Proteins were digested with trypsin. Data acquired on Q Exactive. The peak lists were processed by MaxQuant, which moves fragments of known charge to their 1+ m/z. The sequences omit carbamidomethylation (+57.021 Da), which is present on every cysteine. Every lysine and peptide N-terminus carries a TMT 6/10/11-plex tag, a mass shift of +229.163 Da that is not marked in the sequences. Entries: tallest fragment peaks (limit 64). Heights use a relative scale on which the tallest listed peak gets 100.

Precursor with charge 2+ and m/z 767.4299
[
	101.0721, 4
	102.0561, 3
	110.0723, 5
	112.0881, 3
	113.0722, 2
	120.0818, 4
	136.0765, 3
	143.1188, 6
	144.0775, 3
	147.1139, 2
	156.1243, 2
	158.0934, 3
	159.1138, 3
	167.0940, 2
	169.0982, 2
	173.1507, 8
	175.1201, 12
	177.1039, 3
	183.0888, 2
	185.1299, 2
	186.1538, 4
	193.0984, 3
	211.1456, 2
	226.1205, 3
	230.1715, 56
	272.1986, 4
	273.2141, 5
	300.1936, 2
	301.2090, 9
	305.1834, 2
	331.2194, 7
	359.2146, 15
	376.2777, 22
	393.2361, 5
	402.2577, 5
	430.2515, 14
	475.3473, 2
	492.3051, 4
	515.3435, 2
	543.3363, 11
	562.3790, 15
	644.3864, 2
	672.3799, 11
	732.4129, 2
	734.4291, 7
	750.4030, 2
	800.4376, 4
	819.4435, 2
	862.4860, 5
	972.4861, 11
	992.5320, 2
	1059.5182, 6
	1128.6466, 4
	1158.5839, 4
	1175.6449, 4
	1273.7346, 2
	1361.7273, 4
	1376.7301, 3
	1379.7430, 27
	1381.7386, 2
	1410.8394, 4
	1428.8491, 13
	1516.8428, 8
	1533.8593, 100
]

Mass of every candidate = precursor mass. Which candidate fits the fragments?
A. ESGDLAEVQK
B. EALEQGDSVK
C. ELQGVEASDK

Which one? B, EALEQGDSVK. The b and y ion matches total 4 for A, 14 for B and 4 for C.

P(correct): 99%
Fragment annotation: [(376.2777, "y1"), (475.3473, "y2"), (562.3790, "y3"), (734.4291, "y5"), (862.4860, "y6"), (1175.6449, "y9"), (359.2146, "b1"), (430.2515, "b2"), (543.3363, "b3"), (672.3799, "b4"), (800.4376, "b5"), (972.4861, "b7"), (1059.5182, "b8"), (1158.5839, "b9"), (331.2194, "a1"), (402.2577, "a2"), (515.3435, "a3"), (644.3864, "a4"), (1533.8593, "prec"), (101.0721, "immonium Q"), (102.0561, "immonium E"), (230.1715, "cleaved tag")]